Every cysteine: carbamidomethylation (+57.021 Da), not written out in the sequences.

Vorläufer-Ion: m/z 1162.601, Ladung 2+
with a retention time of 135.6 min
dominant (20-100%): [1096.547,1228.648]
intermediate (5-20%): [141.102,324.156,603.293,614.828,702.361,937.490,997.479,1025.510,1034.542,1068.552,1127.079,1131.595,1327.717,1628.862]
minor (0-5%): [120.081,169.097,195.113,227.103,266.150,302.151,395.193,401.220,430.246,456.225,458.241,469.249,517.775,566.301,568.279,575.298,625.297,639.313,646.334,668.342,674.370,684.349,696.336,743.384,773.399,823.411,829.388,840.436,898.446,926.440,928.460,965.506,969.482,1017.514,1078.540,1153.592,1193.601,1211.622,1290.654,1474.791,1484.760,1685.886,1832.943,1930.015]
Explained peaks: {"646.334": "y6", "743.384": "y7 +P", "840.436": "y8 +P", "937.490": "y9 +P", "1034.542": "y10 +P", "1131.595": "y11 +P", "566.301": "y11^2", "1228.648": "y12 +P", "614.828": "y12^2", "1327.717": "y13 +V", "1474.791": "y14 +F", "1628.862": "y16 +PG", "1685.886": "y17 +G", "1832.943": "y18 +F", "1930.015": "y19 +P", "965.506": "y19^2", "1127.079": "y22^2 +PPQ[Deamidated]", "169.097": "b2 +AP", "266.150": "b3 +P", "395.193": "b4 +Q[Deamidated]", "639.313": "b6 +PF", "696.336": "b7 +G", "997.479": "b10 +PGF", "1096.547": "b11 +V", "1193.601": "b12 +P", "1290.654": "b13 +P", "1484.760": "b15 +PP", "823.411": "y8-NH3", "1017.514": "y10-NH3", "1211.622": "y12-NH3", "141.102": "a2", "668.342": "a7", "969.482": "a10", "1068.552": "a11", "1153.592": "precursor-H2O^2", "195.113": "internal-PP", "227.103": "internal-PQ[Deamidated]", "302.151": "internal-PFG", "324.156": "internal-PPQ[Deamidated]", "401.220": "internal-PGFV", "456.225": "internal-PFGPG", "568.279": "internal-PPQ[Deamidated]PF", "603.293": "internal-PFGPGF", "625.297": "internal-PPQ[Deamidated]PFG", "120.081": "imm. F"}
Proposed sequence: APPQ[Deamidated]PFGPGFVPPPPPPPYGPGR
ID confidence: 99%
Also possible: n/a
Mods: deamidation on Q4; Molecular formula: C114H158N26O27; Monoisotopic mass: 2323.1790 Da; Protein's organism: Homo sapiens; Stretches of unproven order: P8-G9, P18-R23

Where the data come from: Sample origin: Homo sapiens. The sample: material: stimulated saliva; extract: LysC and trypsin digest; method: nano-LC C18 reversed phase, Q Exactive HF, top12 DDA HCD. The data were collected using HCD fragmentation.